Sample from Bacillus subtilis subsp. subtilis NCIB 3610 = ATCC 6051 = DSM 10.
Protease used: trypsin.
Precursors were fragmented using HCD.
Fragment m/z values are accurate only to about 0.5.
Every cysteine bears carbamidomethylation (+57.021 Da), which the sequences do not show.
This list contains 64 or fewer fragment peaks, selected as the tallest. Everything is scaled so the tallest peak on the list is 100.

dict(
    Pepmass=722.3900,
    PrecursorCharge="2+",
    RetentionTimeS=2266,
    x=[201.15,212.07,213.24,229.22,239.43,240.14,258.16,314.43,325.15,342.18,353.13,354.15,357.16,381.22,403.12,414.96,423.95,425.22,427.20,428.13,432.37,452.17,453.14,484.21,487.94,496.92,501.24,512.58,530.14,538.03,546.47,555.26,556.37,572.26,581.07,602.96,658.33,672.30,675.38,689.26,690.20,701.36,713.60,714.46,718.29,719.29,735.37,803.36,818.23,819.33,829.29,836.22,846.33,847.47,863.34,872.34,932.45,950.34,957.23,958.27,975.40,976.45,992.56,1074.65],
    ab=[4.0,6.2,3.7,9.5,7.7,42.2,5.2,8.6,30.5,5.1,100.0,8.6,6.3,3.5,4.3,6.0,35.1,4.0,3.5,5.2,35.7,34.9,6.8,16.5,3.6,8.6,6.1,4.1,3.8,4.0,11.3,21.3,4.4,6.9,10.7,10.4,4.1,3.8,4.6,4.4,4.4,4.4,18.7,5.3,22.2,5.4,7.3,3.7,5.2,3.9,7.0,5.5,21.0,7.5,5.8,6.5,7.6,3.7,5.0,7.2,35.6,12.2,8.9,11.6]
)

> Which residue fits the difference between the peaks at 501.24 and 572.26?
The observed gap, 71.02, agrees with the residue mass of alanine (A), 71.04.

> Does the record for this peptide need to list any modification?
The answer is yes: cyclisation to pyroglutamate on the N-terminus.

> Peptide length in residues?
Peptide length = 12 residues.

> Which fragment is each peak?
y4 = 501.24 | y5 = 572.26 | y6 = 735.37 | y7 = 863.34 | y7++ = 432.37 | y8 = 992.56 | y8++ = 496.92 | y9++ = 546.47 | y10++ = 602.96 | b2 = 240.14 | b3 = 353.13 | b4 = 452.17 | b5 = 581.07 | b7 = 872.34 | y3-NH3 = 427.20 | y4-NH3 = 484.21 | y5-NH3 = 555.26 | y6-NH3 = 718.29 | y7-NH3 = 846.33 | y9-NH3 = 1074.65 | a2 = 212.07 | a3 = 325.15 | prec-H2O++ = 713.60 | b3 isotope = 354.15 | b4 isotope = 453.14 | y5-NH3 isotope = 556.37 | y6-NH3 isotope = 719.29 | y7-NH3 isotope = 847.47

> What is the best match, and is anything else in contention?
(pyro)-QQLVEQYAGIRR
Estimated confidence: almost certain

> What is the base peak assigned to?
The m/z 353.13 peak is b3, meaning the first 3 residues (QQL), charge 1+.

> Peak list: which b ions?
b2, b3, b4, b5 and b7.